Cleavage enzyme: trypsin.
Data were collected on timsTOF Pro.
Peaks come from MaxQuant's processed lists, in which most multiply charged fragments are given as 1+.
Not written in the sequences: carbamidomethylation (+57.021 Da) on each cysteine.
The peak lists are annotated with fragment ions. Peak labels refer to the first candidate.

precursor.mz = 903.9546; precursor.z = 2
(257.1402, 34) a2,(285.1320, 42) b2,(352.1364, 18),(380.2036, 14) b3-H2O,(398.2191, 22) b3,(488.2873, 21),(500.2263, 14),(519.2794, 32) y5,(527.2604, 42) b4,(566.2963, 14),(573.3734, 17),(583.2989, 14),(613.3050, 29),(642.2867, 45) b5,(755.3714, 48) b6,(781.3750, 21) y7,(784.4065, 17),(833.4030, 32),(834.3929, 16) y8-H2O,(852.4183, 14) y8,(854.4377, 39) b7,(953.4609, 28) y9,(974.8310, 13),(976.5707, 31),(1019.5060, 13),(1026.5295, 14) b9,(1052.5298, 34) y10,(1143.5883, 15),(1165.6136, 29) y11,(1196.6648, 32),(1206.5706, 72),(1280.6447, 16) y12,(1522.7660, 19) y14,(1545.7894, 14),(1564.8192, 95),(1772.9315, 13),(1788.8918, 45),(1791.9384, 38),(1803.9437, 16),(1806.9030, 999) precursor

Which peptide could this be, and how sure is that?
HFLEN[+0.9840]LVTAFDVGSEK
ID confidence: 0.90